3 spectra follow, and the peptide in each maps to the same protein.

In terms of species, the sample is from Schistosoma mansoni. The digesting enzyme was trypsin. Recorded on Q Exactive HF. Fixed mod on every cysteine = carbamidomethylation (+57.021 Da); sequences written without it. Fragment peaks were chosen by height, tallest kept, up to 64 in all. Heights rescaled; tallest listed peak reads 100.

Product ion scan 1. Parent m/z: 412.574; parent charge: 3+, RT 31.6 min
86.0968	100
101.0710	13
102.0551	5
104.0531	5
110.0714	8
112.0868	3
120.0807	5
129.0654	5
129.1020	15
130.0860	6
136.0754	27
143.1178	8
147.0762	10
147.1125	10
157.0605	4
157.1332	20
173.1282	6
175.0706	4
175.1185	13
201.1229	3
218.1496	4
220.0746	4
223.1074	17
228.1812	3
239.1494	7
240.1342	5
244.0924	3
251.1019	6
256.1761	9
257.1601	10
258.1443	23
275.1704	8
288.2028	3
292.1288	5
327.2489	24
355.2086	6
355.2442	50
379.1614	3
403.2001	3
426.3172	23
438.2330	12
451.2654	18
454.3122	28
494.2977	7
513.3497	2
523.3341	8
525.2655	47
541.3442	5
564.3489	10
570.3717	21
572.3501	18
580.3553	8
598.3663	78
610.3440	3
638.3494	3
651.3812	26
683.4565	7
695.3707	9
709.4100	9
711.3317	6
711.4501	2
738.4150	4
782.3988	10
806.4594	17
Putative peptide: RVVVSGISYQK [firm, 99%]
Annotation: L/I immonium at 86.10, Q immonium at 101.07, R-NH3 immonium at 112.09, b_2-NH3++ at 120.08, y_1-H2O at 129.10, y_1-NH3 at 130.09, Y immonium at 136.08, y_1 at 147.11, IS-CO internal at 173.13, IS internal at 201.12, SY-CO internal at 223.11, a_2 at 228.18, b_2-NH3 at 239.15, SY internal at 251.10, b_2 at 256.18, y_2-H2O at 257.16, y_2-NH3 at 258.14, y_2 at 275.17, YQ internal at 292.13, a_3 at 327.25, b_3 at 355.24, SYQ internal at 379.16, a_4 at 426.32, y_3 at 438.23, b_4 at 454.31, a_5 at 513.35, b_5-H2O at 523.33, y_4 at 525.27, b_5 at 541.34, a_6 at 570.37, b_6-H2O at 580.36, b_6 at 598.37, y_5 at 638.35, a_7 at 683.46, y_6 at 695.37, b_7 at 711.45, y_7 at 782.40

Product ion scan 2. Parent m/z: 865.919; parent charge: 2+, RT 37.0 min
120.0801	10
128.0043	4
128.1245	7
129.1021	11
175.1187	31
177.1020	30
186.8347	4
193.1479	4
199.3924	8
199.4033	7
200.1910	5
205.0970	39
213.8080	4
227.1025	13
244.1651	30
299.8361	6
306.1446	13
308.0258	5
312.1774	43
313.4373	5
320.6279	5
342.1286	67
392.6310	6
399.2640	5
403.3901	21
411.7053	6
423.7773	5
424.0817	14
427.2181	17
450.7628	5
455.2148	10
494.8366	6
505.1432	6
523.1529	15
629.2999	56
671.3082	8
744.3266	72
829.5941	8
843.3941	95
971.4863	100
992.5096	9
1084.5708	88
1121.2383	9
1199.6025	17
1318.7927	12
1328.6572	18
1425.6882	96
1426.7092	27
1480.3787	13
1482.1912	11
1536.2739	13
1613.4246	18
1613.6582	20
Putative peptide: GFTPEDIKVDSTEHR [firm, 99%]
Annotation: F immonium at 120.08, y_1 at 175.12, a_2 at 177.10, b_2 at 205.10, PE internal at 227.10, b_3 at 306.14, y_2 at 312.18, PED internal at 342.13, PEDI internal at 455.21, y_5 at 629.30, y_6 at 744.33, y_7 at 843.39, y_8 at 971.49, y_9 at 1084.57, y_10 at 1199.60, y_12 at 1425.69

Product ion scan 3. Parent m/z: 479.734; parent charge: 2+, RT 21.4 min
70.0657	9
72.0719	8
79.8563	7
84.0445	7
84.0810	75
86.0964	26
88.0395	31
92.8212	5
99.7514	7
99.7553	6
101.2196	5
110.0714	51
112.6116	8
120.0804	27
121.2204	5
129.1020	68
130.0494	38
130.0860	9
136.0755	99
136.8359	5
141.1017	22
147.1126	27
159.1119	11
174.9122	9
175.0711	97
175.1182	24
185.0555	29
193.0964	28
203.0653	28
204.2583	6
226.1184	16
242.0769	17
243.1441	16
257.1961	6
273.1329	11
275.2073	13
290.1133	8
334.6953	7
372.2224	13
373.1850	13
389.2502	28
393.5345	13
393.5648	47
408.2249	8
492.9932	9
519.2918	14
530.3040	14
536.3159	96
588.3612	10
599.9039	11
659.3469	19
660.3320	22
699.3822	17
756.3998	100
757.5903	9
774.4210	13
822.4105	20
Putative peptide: DSGYFNKK [firm, 99%]
Annotation: K-NH3 immonium at 84.08, a_1 at 88.04, F immonium at 120.08, y_1-H2O at 129.10, y_1-NH3 at 130.09, Y immonium at 136.08, y_1 at 147.11, a_2 at 175.07, b_2-H2O at 185.06, b_2 at 203.07, b_3-H2O at 242.08, NK internal at 243.14, y_2-H2O at 257.20, y_2 at 275.21, y_3-NH3 at 372.22, y_3 at 389.25, y_4-NH3 at 519.29, y_4 at 536.32, y_5 at 699.38, y_6 at 756.40

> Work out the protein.
Major egg antigen (A0A5K4F2D7).

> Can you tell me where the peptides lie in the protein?
GFTPEDIKVDSTEHR (154-168), RVVVSGISYQK (297-307), DSGYFNKK (308-315).

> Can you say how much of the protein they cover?
Coverage 9% (34/364 residues).